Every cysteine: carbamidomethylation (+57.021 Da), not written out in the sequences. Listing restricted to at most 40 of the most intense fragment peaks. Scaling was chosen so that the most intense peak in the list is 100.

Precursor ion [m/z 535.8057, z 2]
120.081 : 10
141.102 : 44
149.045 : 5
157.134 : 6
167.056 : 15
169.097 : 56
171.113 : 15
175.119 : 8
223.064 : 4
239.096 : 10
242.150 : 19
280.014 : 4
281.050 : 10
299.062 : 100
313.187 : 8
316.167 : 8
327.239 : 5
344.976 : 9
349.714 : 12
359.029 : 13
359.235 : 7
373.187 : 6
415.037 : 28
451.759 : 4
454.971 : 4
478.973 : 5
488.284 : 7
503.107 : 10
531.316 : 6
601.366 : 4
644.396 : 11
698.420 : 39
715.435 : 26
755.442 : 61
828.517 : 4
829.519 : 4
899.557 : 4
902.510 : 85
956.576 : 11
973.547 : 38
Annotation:
175.12 y1+ +R
488.28 y4+ +EAL
601.37 y5+ +L
698.42 y6+ +P
349.71 y6++
755.44 y7+ +G
902.51 y8+ +F
451.76 y8++
973.55 y9+ +A
169.10 b2+ +PA
316.17 b3+ +F
373.19 b4+ +G
141.10 a2+
120.08 imm F
Hits:
  PAFGPLEALR - 99%
Elemental formula: C50H79N13O13
Calculated mass: 1069.5920 Da
Explained intensity: 53%
Bonds covered: 7 of 9
Species: Homo sapiens
Precursor neutral mass: 1069.597 Da

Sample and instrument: The material is from Homo sapiens. These are HCD spectra.